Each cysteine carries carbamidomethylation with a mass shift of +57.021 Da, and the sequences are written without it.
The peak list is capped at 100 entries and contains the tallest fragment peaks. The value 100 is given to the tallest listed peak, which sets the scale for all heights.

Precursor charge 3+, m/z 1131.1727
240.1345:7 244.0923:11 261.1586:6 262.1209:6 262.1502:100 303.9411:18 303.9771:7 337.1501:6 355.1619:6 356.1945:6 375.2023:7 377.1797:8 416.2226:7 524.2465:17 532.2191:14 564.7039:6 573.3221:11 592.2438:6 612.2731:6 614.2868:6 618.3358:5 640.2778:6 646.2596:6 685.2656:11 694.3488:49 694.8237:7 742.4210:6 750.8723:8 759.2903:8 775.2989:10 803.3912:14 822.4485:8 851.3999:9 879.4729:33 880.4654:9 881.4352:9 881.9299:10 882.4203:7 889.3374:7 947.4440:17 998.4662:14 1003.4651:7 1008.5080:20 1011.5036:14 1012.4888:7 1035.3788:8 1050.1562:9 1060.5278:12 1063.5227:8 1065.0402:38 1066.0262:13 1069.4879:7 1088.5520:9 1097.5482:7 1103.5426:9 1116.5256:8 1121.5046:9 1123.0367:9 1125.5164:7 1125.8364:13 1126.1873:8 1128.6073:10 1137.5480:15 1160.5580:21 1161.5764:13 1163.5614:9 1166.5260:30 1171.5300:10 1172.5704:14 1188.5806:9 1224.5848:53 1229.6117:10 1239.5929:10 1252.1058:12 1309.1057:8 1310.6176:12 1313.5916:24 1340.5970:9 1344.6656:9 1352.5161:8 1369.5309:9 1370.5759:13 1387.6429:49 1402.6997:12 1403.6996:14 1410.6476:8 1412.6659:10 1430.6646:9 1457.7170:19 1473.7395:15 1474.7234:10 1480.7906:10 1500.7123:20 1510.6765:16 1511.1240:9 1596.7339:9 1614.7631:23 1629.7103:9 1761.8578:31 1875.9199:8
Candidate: NEKCNENYTTDFIFN(+0.98)LYSEEGKGIFDSR (0.25); else NEKCNEN(+0.98)YTTDFIFNLYSEEGKGIFDSR (0.05)
Ion assignments (first sequence): 262.1502 = y2 | 1224.5848 = y11 | 694.3488 = y6 | 1387.6429 = y12 | 879.4729 = y8 | 1500.7123 = y13 | 1008.5080 = y9 | 524.2465 = y4 | 1510.6765 = y25^2 | 1137.5480 = y10 | 532.2191 = b4 | 1252.1058 = y21^2 | 244.0923 = b2 | 685.2656 = b11^2 | 775.2989 = b6 | 881.9299 = y15^2 | 1340.5970 = b22-H2O^2 | 1369.5309 = b11 | 1629.7103 = b13 | 1430.6646 = y24^2 | 1309.1057 = y22^2 | 1875.9199 = y16 | 1352.5161 = b11-NH3 | 377.1797 = y3 | 1035.3788 = b8-NH3 | 750.8723 = y13^2 | 822.4485 = y7 | 1069.4879 = y18^2 | 889.3374 = b7 | 1125.5164 = p-NH3^3 | 1003.4651 = y17-NH3^2 | 355.1619 = b3-NH3 | 646.2596 = b5 | 261.1586 = internal FI

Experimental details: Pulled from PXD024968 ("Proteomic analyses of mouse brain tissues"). This one is from Mus musculus. The digest was prepared with trypsin. Instrument used: Q Exactive HF. Fragmentation used: HCD.